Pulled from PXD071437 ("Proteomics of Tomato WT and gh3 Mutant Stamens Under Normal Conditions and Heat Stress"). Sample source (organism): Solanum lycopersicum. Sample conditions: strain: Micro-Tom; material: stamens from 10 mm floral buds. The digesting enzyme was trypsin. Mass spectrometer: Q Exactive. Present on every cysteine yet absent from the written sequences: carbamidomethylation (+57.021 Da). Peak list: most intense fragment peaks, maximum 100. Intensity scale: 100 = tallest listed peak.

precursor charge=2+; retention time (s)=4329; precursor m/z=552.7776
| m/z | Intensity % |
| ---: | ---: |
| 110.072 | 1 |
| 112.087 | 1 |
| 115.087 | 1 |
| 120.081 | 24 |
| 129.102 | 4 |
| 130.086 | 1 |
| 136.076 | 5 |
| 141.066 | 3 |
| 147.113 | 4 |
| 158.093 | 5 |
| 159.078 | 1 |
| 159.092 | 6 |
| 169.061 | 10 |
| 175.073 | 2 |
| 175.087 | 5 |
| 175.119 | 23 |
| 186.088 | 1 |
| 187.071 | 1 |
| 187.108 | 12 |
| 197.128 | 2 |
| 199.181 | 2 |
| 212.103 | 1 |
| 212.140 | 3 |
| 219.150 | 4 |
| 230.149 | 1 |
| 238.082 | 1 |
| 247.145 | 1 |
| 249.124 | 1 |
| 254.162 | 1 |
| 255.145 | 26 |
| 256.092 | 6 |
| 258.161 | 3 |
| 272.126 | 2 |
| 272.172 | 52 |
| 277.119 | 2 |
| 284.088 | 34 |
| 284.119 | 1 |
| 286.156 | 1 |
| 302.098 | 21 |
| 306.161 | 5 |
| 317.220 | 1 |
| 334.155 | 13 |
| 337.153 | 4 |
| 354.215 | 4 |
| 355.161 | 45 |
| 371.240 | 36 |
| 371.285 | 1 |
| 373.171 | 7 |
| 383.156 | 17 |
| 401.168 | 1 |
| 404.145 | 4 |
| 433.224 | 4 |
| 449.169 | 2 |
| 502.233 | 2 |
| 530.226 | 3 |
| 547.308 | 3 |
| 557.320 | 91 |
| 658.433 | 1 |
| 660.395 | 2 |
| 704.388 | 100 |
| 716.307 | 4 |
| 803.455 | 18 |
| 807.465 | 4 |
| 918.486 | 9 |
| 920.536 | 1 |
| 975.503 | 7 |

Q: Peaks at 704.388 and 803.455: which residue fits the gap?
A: The gap comes to 99.067. The residue that fits is valine (V), residue mass 99.068.

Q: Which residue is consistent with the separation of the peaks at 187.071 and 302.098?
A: Gap: 115.027 | Match: aspartate (D) | Residue mass: 115.027

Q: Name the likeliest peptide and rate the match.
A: EGDVFWVPR (confident)

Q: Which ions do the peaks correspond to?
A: 112.087: imm(R-NH3), 120.081: imm(F), 158.093: y1-NH3, 159.078: a2, 159.092: imm(W), 169.061: b2-H2O, 175.119: y1, 187.071: b2, 197.128: internal VP, 219.150: internal VF-CO, 247.145: internal VF, 254.162: y2-H2O, 255.145: y2-NH3, 258.161: internal WV-CO, 272.126: internal GDV, 272.172: y2, 284.088: b3-H2O, 286.156: internal WV, 302.098: b3, 306.161: internal FW-CO, 334.155: internal FW, 354.215: y3-NH3, 371.240: y3, 373.171: a4, 383.156: b4-H2O, 401.168: b4, 433.224: internal VFW, 530.226: b5-H2O, 557.320: y4, 704.388: y5, 716.307: b6-H2O, 803.455: y6, 918.486: y7, 975.503: y8

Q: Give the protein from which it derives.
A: Cupin type-1 domain-containing protein (A0A3Q7H0A9), residues 393 to 401; number of other genes with the same peptide: 5.

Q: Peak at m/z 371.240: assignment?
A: The peak at m/z 371.240 belongs to y3, i.e. the last 3 residues (VPR), charge 1+.

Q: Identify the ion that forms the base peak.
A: The annotation at m/z 704.388 is y5, which stands for the last 5 residues (FWVPR), charge 1+.

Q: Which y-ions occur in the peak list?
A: y1, y2, y3, y4, y5, y6, y7 and y8.